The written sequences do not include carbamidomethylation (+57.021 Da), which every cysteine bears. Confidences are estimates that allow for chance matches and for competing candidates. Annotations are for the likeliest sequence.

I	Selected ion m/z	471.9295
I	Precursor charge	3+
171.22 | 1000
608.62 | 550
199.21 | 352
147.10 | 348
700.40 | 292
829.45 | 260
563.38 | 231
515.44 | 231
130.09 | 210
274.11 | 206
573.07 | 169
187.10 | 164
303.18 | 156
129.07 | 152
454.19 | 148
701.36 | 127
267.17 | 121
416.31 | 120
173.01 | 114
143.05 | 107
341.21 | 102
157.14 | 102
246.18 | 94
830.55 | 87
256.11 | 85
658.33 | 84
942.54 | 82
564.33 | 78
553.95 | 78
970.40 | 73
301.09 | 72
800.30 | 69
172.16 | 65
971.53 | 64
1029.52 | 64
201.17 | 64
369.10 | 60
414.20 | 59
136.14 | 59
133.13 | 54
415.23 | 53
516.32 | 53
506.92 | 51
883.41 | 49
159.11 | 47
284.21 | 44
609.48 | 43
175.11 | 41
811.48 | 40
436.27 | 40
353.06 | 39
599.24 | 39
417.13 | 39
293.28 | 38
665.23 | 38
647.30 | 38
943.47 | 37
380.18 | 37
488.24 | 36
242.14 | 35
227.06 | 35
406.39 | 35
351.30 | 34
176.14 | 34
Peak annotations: 129.07: y1-H2O, 130.09: y1-NH3, 147.10: y1, 159.11: a2, 187.10: b2, 246.18: y2, 341.21: y3-H2O, 351.30: y7++, 416.31: y4, 417.13: y4 isotope, 436.27: y9++, 515.44: y5, 516.32: y5 isotope, 800.30: b7
Peptide matches:
  SVLY(ph)GISVVGIVK | fair
  S(ph)VLYGISVVGIVK | speculative
Precursor neutral mass: 1412.767 Da

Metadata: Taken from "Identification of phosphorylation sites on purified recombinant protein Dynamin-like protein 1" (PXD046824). The sample was sourced from Homo sapiens. Sample details: material: purified recombinant Drp1 protein; extract: in-gel trypsin digest. Spectra were acquired on Orbitrap Fusion. Fragments were measured at unit resolution, so match them within 0.5 m/z.